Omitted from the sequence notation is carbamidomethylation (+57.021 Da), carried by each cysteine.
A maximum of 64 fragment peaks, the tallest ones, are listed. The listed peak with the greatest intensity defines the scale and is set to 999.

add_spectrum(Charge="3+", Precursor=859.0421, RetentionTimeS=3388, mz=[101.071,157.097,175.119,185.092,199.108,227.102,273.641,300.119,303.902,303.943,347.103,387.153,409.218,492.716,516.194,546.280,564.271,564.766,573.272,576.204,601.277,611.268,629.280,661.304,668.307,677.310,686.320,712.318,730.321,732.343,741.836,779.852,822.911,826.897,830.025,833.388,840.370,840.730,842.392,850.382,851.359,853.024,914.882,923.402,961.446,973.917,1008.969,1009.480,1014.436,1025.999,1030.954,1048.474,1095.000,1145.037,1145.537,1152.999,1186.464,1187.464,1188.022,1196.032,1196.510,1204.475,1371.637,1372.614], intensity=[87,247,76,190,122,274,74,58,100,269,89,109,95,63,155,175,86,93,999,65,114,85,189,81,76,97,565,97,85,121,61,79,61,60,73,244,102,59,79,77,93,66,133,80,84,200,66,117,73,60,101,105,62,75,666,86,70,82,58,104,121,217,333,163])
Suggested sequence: SPSDELTQCGEPEPSQTADHSFR
Est. probability: 99%
Modifications: only the fixed ones
Theoretical neutral mass: 2574.0929 Da
Error: +4.5 ppm
Matched intensity: 77%
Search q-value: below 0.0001
From protein: Synaptotagmin-like protein 2 (Sytl2, Q99N50)
Protein positions: 460-482
Species: Mus musculus
Fragment annotation: 101.071 Imm-Q, 157.097 a2, 175.119 y1, 185.092 b2, 199.108 EP-CO internal, 227.102 EP internal, 273.641 y4++, 300.119 PSD internal, 347.103 CGE internal, 387.153 b4, 409.218 y3, 516.194 b5, 546.280 y4, 564.271 y10-H2O++, 564.766 y10-NH3++, 573.272 y10++, 611.268 b6-H2O, 629.280 b6, 661.304 y5, 677.310 y12-H2O++, 686.320 y12++, 712.318 b7-H2O, 730.321 b7, 732.343 y6, 741.836 y13-H2O++, 830.025 y22+++, 833.388 y7, 840.370 b8-H2O, 853.024 parent-H2O+++, 914.882 y16-NH3++, 923.402 y16++, 961.446 y8, 973.917 y17++, 1048.474 y9, 1095.000 y19++, 1145.537 y10, 1186.464 b11-H2O, 1187.464 b11-NH3, 1196.032 y21++, 1204.475 b11, 1371.637 y12

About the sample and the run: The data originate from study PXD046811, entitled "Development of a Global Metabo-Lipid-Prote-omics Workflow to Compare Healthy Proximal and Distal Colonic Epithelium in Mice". Sample origin: Mus musculus. Sample details: genotype: wild type; health: healthy. The protein sample was treated with trypsin for digestion. Measured on Q Exactive HF-X (HCD).